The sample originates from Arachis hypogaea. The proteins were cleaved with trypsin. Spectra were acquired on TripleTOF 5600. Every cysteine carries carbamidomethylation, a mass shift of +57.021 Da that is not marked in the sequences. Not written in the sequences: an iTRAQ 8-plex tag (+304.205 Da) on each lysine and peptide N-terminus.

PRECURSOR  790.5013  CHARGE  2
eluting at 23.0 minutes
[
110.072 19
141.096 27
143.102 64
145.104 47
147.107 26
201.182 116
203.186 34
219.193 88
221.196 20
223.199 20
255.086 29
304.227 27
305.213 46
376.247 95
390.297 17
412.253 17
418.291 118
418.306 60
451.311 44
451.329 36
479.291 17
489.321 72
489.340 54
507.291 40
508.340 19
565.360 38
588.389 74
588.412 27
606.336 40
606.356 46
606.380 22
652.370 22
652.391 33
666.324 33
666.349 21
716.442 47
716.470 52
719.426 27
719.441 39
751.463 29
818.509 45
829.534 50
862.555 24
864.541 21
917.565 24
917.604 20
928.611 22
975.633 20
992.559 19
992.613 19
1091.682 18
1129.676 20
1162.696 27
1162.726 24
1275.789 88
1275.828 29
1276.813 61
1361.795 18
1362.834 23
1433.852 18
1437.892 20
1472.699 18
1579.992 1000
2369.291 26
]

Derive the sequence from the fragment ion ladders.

Given a precursor m/z of 790.5013 and a charge of 2+, the neutral mass equals 1578.988 Da.

y series from the C-terminal end, starting value H2O + H+ (19.018):
y1 451.311: +432.293 = K(+304.21)
y2 508.340: +57.029 = G
y3 565.360: +57.020 = G
y4 652.391: +87.031 = S
y5 751.463: +99.072 = V
y6 864.541: +113.078 = L/I
y7 992.613: +128.072 = Q
y8 1091.682: +99.069 = V
From the last y ion to the intact peptide (MH+): 488.31 = a gap that could be A + L/I, after taking off the terminal +304.21

The b series is read from the N-terminus and starts from a proton (1.007):
b1 418.291: +417.284 = L/I with the terminal +304.21
b2 489.340: +71.049 = A
b3 588.412: +99.072 = V
b4 716.470: +128.058 = Q
b6 928.611: +212.141 = a gap that could be L/I + V
b? 1129.676: +201.065 = a gap that could be N + S
From the final b ion to the full peptide (MH+, water subtracted): 432.31 = K(+304.21)

Peptide matched to the spectrum: LAVQLVSGGK, computed mass 1578.992 Da. Caveat: nothing in these steps tells L from I.

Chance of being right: 99%
Assignments:
m/z 305.21: intact tag
m/z 390.30: a1
m/z 418.29: b1
m/z 451.31: y1
m/z 489.34: b2
m/z 508.34: y2
m/z 565.36: y3
m/z 588.41: b3
m/z 652.39: y4
m/z 716.47: b4
m/z 751.46: y5
m/z 829.53: b5
m/z 864.54: y6
m/z 928.61: b6
m/z 992.61: y7
m/z 1091.68: y8
m/z 1129.68: b9
m/z 1162.70: y9
m/z 1579.99: p